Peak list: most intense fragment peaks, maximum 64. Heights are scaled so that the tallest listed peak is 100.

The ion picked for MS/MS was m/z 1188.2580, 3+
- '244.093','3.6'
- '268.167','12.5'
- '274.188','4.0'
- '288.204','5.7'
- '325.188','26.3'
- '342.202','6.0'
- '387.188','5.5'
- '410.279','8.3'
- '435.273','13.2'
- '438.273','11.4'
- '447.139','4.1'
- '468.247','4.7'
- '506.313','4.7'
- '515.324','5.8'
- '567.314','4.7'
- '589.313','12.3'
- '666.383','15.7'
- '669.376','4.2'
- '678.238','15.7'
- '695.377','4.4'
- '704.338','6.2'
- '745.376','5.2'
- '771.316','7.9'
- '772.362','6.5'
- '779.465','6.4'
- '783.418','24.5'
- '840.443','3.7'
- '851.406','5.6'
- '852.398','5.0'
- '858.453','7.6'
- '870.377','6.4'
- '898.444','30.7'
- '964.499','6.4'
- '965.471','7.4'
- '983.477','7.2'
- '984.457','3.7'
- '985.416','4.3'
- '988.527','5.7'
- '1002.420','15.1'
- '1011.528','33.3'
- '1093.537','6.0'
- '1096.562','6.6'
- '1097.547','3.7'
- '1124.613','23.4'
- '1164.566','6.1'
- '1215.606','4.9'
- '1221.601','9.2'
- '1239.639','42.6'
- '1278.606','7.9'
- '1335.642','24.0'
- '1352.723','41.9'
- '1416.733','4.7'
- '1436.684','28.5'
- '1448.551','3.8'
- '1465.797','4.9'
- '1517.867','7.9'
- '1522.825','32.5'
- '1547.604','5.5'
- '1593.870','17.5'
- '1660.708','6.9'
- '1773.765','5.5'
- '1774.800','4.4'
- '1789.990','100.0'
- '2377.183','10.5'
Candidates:
* DDFGNEPQVSEDDVLIPVAGILDILDNYAFIR (very high)
Modified residues: none; Chemical formula: C160H244N38O54; Precursor error: +0.2 ppm; Backbone bonds with an ion: 18 of 31; Measured neutral mass: 3561.752 Da; Residues the ladder does not order: D1-E6, P7-V9, S10-D13, V14-L15, P17-V18, I31-R32
Interpreted peaks:
1789.990  y16
1239.639  y10
1352.723  y11
1011.528  y8
1522.825  y13
898.444  y7
325.188  int. PQV
783.418  y6
1124.613  y9
1593.870  y14
678.238  b6
1002.420  b9
435.273  y3
268.167  int. PVA
438.273  int. PVAGI
1660.708  b15
342.202  int. ILD
288.204  y2
1465.797  y12
506.313  y4
669.376  y5
447.139  int. SEDD
1448.551  b13
244.093  int. NE

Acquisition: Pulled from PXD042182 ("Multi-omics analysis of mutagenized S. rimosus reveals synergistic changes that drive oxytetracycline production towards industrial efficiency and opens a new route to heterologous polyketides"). The specimen is from Streptomyces rimosus subsp. rimosus. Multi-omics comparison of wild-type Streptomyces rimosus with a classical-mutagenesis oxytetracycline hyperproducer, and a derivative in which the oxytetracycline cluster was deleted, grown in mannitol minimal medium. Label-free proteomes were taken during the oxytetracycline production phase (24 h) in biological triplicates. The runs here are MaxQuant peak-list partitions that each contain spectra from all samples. The sample: material: cells. The proteins were cleaved with trypsin. Spectra were acquired on Q Exactive HF. Processing: isotope clusters collapsed and converted to charge 1; other peaks left as measured.